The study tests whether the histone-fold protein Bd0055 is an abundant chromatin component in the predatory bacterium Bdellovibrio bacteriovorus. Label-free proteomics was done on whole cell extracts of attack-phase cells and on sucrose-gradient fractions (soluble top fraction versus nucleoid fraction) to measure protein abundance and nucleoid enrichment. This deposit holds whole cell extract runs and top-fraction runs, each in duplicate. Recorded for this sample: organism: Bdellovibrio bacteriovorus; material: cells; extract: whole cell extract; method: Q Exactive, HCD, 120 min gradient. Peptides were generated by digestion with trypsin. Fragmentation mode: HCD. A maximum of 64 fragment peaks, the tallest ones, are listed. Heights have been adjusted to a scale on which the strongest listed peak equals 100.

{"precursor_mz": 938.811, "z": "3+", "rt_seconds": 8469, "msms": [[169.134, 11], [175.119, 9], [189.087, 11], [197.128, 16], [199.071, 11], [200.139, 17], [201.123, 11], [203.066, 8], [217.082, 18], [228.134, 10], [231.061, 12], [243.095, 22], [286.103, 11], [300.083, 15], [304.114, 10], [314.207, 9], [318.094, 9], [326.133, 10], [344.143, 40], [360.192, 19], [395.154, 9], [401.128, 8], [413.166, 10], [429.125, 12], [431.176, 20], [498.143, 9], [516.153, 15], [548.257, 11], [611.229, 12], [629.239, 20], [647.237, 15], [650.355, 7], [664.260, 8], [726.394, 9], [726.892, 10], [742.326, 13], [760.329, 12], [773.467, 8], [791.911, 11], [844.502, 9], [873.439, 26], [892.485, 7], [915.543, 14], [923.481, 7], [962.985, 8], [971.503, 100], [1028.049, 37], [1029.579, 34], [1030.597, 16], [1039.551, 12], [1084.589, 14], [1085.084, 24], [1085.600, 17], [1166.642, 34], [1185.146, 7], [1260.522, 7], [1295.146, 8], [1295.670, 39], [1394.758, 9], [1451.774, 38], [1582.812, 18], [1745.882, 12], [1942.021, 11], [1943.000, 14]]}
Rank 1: DDSESLLLPVYMGVEHNAASWLVLR
Reliability: 0.99
Calculated mass: 2813.4058 Da; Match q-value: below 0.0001; Stretches of unproven order: E4-L6, P9-V10, S20-L24
Matched peaks: 175.119: y1 | 773.467: y6 | 844.502: y7 | 915.543: y8 | 1029.579: y9 | 1166.642: y10 | 1295.670: y11 | 1394.758: y12 | 1451.774: y13 | 726.394: y13 2+ | 1582.812: y14 | 791.911: y14 2+ | 1745.882: y15 | 873.439: y15 2+ | 1942.021: y17 | 971.503: y17 2+ | 1028.049: y18 2+ | 1084.589: y19 2+ | 231.061: b2 | 318.094: b3 | 760.329: b7 | 962.985: y17-NH3 2+ | 300.083: b3-H2O | 429.125: b4-H2O | 516.153: b5-H2O | 629.239: b6-H2O | 742.326: b7-H2O | 203.066: a2 | 169.134: internal-PV-CO | 189.087: internal-SE-CO | 197.128: internal-PV | 199.071: internal-SE-H2O | 201.123: internal-SL | 217.082: internal-SE | 286.103: internal-SES-H2O | 304.114: internal-SES | 314.207: internal-SLL | 360.192: internal-PVY | 548.257: internal-PVYMG | 726.892: y13 2+ 13C | 1085.084: y19 2+ 13C